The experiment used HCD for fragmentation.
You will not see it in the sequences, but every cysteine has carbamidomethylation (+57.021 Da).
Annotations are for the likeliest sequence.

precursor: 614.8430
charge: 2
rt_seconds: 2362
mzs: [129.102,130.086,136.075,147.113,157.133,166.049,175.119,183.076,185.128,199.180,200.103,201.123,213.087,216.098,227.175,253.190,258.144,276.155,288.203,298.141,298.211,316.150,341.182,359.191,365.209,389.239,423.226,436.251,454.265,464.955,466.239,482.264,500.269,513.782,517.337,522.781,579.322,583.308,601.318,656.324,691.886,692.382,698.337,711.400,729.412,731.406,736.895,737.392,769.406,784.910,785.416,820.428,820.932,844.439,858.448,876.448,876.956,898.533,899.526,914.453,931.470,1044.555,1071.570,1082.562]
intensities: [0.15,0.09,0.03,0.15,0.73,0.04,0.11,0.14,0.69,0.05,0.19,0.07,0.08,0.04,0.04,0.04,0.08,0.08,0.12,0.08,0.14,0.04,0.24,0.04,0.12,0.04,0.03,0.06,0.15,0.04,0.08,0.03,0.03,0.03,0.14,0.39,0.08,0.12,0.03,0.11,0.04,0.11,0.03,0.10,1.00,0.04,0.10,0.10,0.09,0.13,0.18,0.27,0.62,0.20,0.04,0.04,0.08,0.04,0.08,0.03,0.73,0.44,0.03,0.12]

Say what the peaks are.
129.102 → y1-H2O
130.086 → y1-NH3
147.113 → y1
157.133 → a2
185.128 → b2
199.180 → internal-LL-CO
201.123 → internal-LS
213.087 → internal-DP
227.175 → internal-LL
258.144 → y2-H2O
276.155 → y2
298.141 → internal-LSD-H2O
298.211 → b3
316.150 → internal-LSD
341.182 → internal-PDK
365.209 → y6++
389.239 → y3
454.265 → internal-PDKI
466.239 → y8++
482.264 → b5-H2O
500.269 → b5
517.337 → y4
522.781 → y9++
579.322 → y10++
583.308 → internal-PDKIE
711.400 → y6-H2O
729.412 → y6
844.439 → y7
914.453 → y8-NH3
931.470 → y8
1044.555 → y9
1082.562 → b10

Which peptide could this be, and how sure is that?
ALLSDPDKIEK
Confidence in the match: secure
Could also be: none close